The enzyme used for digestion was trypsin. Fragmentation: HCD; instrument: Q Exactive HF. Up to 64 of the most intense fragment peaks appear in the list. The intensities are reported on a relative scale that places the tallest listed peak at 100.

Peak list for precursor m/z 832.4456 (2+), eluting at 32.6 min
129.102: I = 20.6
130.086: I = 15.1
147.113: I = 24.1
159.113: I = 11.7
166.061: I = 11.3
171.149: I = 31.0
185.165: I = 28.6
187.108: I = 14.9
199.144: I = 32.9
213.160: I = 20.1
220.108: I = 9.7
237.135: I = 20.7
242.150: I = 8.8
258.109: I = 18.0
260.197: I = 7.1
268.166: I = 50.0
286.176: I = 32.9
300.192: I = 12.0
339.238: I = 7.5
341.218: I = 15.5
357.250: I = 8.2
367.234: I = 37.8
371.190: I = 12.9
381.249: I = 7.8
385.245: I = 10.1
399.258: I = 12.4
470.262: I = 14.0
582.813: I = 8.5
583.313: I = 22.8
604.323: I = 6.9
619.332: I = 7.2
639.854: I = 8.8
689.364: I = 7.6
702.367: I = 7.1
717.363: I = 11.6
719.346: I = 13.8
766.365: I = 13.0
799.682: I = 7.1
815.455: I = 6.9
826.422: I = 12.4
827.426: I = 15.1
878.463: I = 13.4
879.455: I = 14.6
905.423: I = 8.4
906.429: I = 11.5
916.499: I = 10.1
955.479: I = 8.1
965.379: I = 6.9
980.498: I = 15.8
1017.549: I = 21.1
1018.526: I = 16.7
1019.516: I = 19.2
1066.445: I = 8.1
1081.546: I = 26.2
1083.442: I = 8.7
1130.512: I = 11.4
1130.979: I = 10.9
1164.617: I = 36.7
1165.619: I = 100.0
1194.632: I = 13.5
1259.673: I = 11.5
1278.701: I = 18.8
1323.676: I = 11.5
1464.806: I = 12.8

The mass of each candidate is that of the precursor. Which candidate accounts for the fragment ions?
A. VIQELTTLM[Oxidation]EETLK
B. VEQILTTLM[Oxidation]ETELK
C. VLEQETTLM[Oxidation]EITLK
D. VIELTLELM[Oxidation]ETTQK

Answer: A
In terms of matched b and y ions, the counts are 12 for A, 9 for B, 5 for C and 2 for D.

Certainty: 0.99
Peak labels: y1 at 147.113, y2 at 260.197, y5 at 619.332, y6 at 766.365, y7 at 879.455, y8 at 980.498, y9 at 1081.546, y10 at 1194.632, y11 at 1323.676, b2 at 213.160, b3 at 341.218, b4 at 470.262, y1-H2O at 129.102, y1-NH3 at 130.086, y6-CH4SO at 702.367, y7-CH4SO at 815.455, y8-CH4SO at 916.499, y9-CH4SO at 1017.549, y11-CH4SO at 1259.673, y12-H2O++ at 717.363, a2 at 185.165, internal IQE at 371.190